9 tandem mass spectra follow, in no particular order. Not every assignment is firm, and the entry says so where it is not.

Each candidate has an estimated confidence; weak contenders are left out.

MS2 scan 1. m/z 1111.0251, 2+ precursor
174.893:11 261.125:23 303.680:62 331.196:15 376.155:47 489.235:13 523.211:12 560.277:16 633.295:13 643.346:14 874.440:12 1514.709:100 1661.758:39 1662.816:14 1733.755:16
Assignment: M(+15.99)LDLAFPDDIAEQLGMNPSK
Match confidence: 90%
Modified residues: oxidation on M1; Order not shown by the fragments: M1-L2, P7-E12, Q13-L14, G15-N17, P18-K20
Labelled peaks:
174.893 11 ?
261.125 23 b(2)
303.680 62 ?
331.196 15 y(3)
376.155 47 b(3)
489.235 13 b(4)
523.211 12 ?
560.277 16 b(5)
633.295 13 y(6)
643.346 14 ?
874.440 12 y(8)
1514.709 100 y(14)
1661.758 39 y(15)
1662.816 14 ?
1733.755 16 ?

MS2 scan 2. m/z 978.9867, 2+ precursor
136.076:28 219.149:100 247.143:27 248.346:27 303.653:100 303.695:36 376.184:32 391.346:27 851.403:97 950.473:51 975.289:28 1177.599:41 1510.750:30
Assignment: FVEAFWNIVNWDFAAK
Match confidence: 90%
Modified residues: none; Order not shown by the fragments: F1-V2, F5-W6, N7-I8, N10-K16
Labelled peaks:
136.076 28 ?
219.149 100 a(2)
247.143 27 b(2)
248.346 27 ?
303.653 100 ?
303.695 36 ?
376.184 32 b(3)
391.346 27 ?
851.403 97 y(7)
950.473 51 y(8)
975.289 28 ?
1177.599 41 y(10)
1510.750 30 y(12)

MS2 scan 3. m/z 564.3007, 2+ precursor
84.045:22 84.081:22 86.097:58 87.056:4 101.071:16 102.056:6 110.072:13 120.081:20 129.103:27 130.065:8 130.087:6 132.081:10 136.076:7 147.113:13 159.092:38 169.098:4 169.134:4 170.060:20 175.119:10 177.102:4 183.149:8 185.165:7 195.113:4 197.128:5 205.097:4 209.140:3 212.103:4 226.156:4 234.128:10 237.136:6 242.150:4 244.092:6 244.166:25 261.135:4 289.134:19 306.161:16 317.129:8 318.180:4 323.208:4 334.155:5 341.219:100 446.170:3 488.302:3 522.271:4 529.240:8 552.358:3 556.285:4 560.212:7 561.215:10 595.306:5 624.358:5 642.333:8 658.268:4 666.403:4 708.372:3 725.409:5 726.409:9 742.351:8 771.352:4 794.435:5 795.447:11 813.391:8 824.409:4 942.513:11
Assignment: WFENPIPPK
Match confidence: 99%
Modified residues: none; Order not shown by the fragments: W1-F2, E3-I6
Labelled peaks:
84.045 22 imm E-H2O
84.081 22 imm K-NH3
86.097 58 imm L/I
87.056 4 imm N
101.071 16 ?
102.056 6 imm E
110.072 13 ?
120.081 20 imm F
129.103 27 y(1)-H2O
130.065 8 ?
130.087 6 y(1)-NH3
132.081 10 ?
136.076 7 ?
147.113 13 y(1)
159.092 38 imm W
169.098 4 ?
169.134 4 ?
170.060 20 ?
175.119 10 ?
177.102 4 ?
183.149 8 ?
185.165 7 ?
195.113 4 PP internal
197.128 5 ?
205.097 4 ?
209.140 3 ?
212.103 4 NP internal
226.156 4 y(2)-H2O
234.128 10 ?
237.136 6 ?
242.150 4 ?
244.092 6 EN internal
244.166 25 y(2)
261.135 4 ?
289.134 19 ?
306.161 16 a(2)
317.129 8 ?
318.180 4 ?
323.208 4 y(3)-H2O
334.155 5 b(2)
341.219 100 y(3)
446.170 3 ?
488.302 3 ?
522.271 4 ?
529.240 8 ?
552.358 3 ?
556.285 4 ?
560.212 7 b(4)-NH3
561.215 10 ?
595.306 5 ?
624.358 5 ?
642.333 8 ?
658.268 4 ?
666.403 4 ?
708.372 3 ?
725.409 5 ?
726.409 9 ?
742.351 8 ?
771.352 4 ?
794.435 5 y(7)
795.447 11 ?
813.391 8 ?
824.409 4 ?
942.513 11 ?

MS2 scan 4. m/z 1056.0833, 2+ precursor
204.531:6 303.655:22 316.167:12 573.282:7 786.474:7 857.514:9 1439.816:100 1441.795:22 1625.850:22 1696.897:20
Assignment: LAMVAGEPSGDLLAASLLGGLR
Match confidence: 60%
Not ruled out: none of these (prob. 40%)
Labelled peaks:
204.531 6 ?
303.655 22 ?
316.167 12 b(3)
573.282 7 ?
786.474 7 y(8)
857.514 9 y(9)
1439.816 100 y(15)
1441.795 22 ?
1625.850 22 y(17)
1696.897 20 y(18)

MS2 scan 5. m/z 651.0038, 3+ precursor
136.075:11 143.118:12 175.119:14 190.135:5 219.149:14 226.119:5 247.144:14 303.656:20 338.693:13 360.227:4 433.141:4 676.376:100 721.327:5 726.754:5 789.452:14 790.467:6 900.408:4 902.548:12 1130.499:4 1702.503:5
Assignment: VFIMDDAEQLLPQYLR
Match confidence: 90%
Modified residues: none; Order not shown by the fragments: V1-F2, M4-D6, A7-Q9, P12-L15
Labelled peaks:
136.075 11 imm Y
143.118 12 ?
175.119 14 y(1)
190.135 5 ?
219.149 14 a(2)
226.119 5 PQ internal
247.144 14 b(2)
303.656 20 ?
338.693 13 y(5)++
360.227 4 b(3)
433.141 4 MDDA internal
676.376 100 y(5)
721.327 5 b(6)
726.754 5 ?
789.452 14 y(6)
790.467 6 ?
900.408 4 ?
902.548 12 y(7)
1130.499 4 ?
1702.503 5 ?

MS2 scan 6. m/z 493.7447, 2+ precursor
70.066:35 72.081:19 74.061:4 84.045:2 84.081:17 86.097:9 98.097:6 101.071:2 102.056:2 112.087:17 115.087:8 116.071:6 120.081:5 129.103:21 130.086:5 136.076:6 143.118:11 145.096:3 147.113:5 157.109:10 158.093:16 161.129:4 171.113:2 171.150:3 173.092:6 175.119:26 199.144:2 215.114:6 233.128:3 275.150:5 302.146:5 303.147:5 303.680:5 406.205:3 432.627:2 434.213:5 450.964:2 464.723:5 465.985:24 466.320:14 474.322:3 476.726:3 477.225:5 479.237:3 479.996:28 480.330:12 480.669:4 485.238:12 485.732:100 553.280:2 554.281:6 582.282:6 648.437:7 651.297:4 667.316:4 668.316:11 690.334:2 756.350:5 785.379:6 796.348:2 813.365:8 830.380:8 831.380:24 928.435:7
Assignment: RYNFSSGR
Match confidence: 99%
Modified residues: none; Order not shown by the fragments: S6-G7
Labelled peaks:
70.066 35 ?
72.081 19 ?
74.061 4 ?
84.045 2 ?
84.081 17 ?
86.097 9 ?
98.097 6 ?
101.071 2 ?
102.056 2 ?
112.087 17 imm R-NH3
115.087 8 ?
116.071 6 ?
120.081 5 imm F
129.103 21 ?
130.086 5 ?
136.076 6 imm Y
143.118 11 ?
145.096 3 ?
147.113 5 ?
157.109 10 y(1)-H2O
158.093 16 y(1)-NH3
161.129 4 ?
171.113 2 ?
171.150 3 ?
173.092 6 ?
175.119 26 y(1)
199.144 2 ?
215.114 6 y(2)-NH3
233.128 3 ?
275.150 5 ?
302.146 5 y(3)-NH3
303.147 5 b(2)-NH3
303.680 5 ?
406.205 3 y(4)
432.627 2 ?
434.213 5 b(3)
450.964 2 ?
464.723 5 ?
465.985 24 ?
466.320 14 ?
474.322 3 ?
476.726 3 ?
477.225 5 ?
479.237 3 ?
479.996 28 ?
480.330 12 ?
480.669 4 ?
485.238 12 ?
485.732 100 ?
553.280 2 ?
554.281 6 ?
582.282 6 ?
648.437 7 ?
651.297 4 ?
667.316 4 y(6)
668.316 11 b(5)
690.334 2 ?
756.350 5 ?
785.379 6 ?
796.348 2 ?
813.365 8 ?
830.380 8 y(7)
831.380 24 ?
928.435 7 ?

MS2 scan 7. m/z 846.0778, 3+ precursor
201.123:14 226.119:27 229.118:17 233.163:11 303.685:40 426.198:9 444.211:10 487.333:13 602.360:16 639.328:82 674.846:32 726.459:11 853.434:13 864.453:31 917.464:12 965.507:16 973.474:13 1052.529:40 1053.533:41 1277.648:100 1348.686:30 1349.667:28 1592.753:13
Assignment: IDNTMQELGWAPQSTFDDALRK
Match confidence: 90%
Modified residues: none; Order not shown by the fragments: I1-D2, N3-T4, M5-Q6, E7-W10, P12-Q13, F16-D17, A19-K22
Labelled peaks:
201.123 14 a(2)
226.119 27 PQ internal
229.118 17 b(2)
233.163 11 ?
303.685 40 ?
426.198 9 b(4)-H2O
444.211 10 b(4)
487.333 13 y(4)
602.360 16 y(5)
639.328 82 y(11)++
674.846 32 y(12)++
726.459 11 ?
853.434 13 ?
864.453 31 y(7)
917.464 12 y(16)++
965.507 16 y(8)
973.474 13 ?
1052.529 40 y(9)
1053.533 41 y(9) iso1
1277.648 100 y(11)
1348.686 30 y(12)
1349.667 28 ?
1592.753 13 ?

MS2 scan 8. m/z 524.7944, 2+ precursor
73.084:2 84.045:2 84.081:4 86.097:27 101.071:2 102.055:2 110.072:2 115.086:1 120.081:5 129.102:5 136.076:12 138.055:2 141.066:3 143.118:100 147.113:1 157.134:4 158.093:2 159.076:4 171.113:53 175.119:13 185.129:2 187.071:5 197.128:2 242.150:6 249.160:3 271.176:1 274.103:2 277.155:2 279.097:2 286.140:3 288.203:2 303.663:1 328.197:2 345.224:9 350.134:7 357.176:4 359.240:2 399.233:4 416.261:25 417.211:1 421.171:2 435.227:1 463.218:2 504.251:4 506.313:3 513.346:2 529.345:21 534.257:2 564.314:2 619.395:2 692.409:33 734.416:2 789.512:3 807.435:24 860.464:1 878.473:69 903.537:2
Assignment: AVADYIAGLR
Match confidence: 99%
Modified residues: none; Order not shown by the fragments: A1-V2
Labelled peaks:
73.084 2 ?
84.045 2 ?
84.081 4 ?
86.097 27 imm L/I
101.071 2 ?
102.055 2 ?
110.072 2 ?
115.086 1 ?
120.081 5 ?
129.102 5 ?
136.076 12 imm Y
138.055 2 ?
141.066 3 ?
143.118 100 a(2)
147.113 1 ?
157.134 4 IA-CO internal
158.093 2 y(1)-NH3
159.076 4 AD-CO internal
171.113 53 b(2)
175.119 13 y(1)
185.129 2 IA internal
187.071 5 AD internal
197.128 2 ?
242.150 6 b(3)
249.160 3 YI-CO internal
271.176 1 y(2)-NH3
274.103 2 ?
277.155 2 YI internal
279.097 2 DY internal
286.140 3 VAD internal
288.203 2 y(2)
303.663 1 ?
328.197 2 y(3)-NH3
345.224 9 y(3)
350.134 7 ADY internal
357.176 4 b(4)
359.240 2 ?
399.233 4 y(4)-NH3
416.261 25 y(4)
417.211 1 ?
421.171 2 ?
435.227 1 ?
463.218 2 ADYI internal
504.251 4 ?
506.313 3 ?
513.346 2 ?
529.345 21 y(5)
534.257 2 ?
564.314 2 ?
619.395 2 ?
692.409 33 y(6)
734.416 2 ?
789.512 3 ?
807.435 24 y(7)
860.464 1 y(8)-H2O
878.473 69 y(8)
903.537 2 ?

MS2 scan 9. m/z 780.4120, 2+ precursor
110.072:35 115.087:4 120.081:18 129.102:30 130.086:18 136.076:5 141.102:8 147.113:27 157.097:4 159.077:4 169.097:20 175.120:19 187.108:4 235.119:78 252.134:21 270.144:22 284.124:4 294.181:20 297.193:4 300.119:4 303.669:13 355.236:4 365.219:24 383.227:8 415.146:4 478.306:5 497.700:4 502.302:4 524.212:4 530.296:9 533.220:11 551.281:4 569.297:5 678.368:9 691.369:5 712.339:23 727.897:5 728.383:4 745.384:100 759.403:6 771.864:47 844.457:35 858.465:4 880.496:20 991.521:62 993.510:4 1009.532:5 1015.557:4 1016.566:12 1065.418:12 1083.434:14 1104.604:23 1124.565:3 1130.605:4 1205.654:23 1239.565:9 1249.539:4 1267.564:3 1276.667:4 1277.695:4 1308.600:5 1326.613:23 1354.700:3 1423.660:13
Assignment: GEPATLFVPATVSDR
Match confidence: 99%
Modified residues: none; Order not shown by the fragments: G1-P3, P9-D14
Labelled peaks:
110.072 35 ?
115.087 4 ?
120.081 18 imm F
129.102 30 ?
130.086 18 ?
136.076 5 ?
141.102 8 ?
147.113 27 ?
157.097 4 ?
159.077 4 a(2)
169.097 20 ?
175.120 19 y(1)
187.108 4 ?
235.119 78 ?
252.134 21 PAT-H2O internal
270.144 22 PAT internal
284.124 4 b(3)
294.181 20 ?
297.193 4 ?
300.119 4 ?
303.669 13 ?
355.236 4 ?
365.219 24 ?
383.227 8 PATL internal
415.146 4 ?
478.306 5 ?
497.700 4 ?
502.302 4 ?
524.212 4 ?
530.296 9 PATLF internal
533.220 11 ?
551.281 4 b(6)-H2O
569.297 5 b(6)
678.368 9 y(13)-H2O++
691.369 5 ?
712.339 23 ?
727.897 5 ?
728.383 4 ?
745.384 100 y(7)
759.403 6 ?
771.864 47 ?
844.457 35 y(8)
858.465 4 ?
880.496 20 ?
991.521 62 y(9)
993.510 4 ?
1009.532 5 ?
1015.557 4 ?
1016.566 12 ?
1065.418 12 ?
1083.434 14 ?
1104.604 23 y(10)
1124.565 3 ?
1130.605 4 ?
1205.654 23 y(11)
1239.565 9 ?
1249.539 4 ?
1267.564 3 ?
1276.667 4 ?
1277.695 4 ?
1308.600 5 ?
1326.613 23 ?
1354.700 3 ?
1423.660 13 ?
Likely interfering peptide: HPSDDEPFSALAFK (2+, m/z 780.87): 147.113 is y(1), 235.119 is b(2), 294.181 is y(2), 365.219 is y(3), 478.306 is y(4), 880.496 is y(8), 1009.532 is y(9), 1083.434 is b(10), 1124.565 is y(10), 1267.564 is b(12), 1326.613 is y(12)

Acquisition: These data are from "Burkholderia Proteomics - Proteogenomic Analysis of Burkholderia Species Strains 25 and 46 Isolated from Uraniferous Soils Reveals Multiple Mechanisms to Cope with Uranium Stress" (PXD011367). Species of origin: Burkholderia sp. H5.7(2011). The sample: strain: SRS-46; genome: SAMN08567954; material: cells; treatment: uranyl nitrate; dose: 1000 µM uranium; time: 1 day; medium: 4 M medium with 0.04% yeast extract. The peptides result from digestion with trypsin. Spectra from Q Exactive.